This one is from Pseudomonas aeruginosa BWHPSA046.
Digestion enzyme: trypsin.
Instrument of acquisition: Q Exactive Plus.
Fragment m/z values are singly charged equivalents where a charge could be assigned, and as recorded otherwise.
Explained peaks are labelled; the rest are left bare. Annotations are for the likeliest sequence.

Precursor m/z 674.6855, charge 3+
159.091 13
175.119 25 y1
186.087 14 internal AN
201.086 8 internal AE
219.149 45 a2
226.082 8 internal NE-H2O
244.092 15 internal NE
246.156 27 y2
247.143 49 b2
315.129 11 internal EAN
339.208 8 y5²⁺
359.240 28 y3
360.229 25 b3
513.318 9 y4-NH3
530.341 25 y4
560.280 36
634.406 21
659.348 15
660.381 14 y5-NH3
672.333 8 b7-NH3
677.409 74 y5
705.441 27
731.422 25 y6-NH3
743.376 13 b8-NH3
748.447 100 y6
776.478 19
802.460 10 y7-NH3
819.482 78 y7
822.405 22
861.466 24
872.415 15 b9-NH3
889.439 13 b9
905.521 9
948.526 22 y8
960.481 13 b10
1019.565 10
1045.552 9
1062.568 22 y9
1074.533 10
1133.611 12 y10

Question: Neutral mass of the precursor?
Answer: The calculation (m/z − 1.00728) × 3 returns 2021.035 Da.

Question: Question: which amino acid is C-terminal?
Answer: That is arginine (R).

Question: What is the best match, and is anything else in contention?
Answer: VFLANSGAEANEAAFK(carb)LAR
Confidence: high, 90%

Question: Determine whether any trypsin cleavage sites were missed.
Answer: None were missed.

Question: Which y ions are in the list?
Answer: y1, y2, y3, y4, y5, y6, y7, y8, y9 and y10.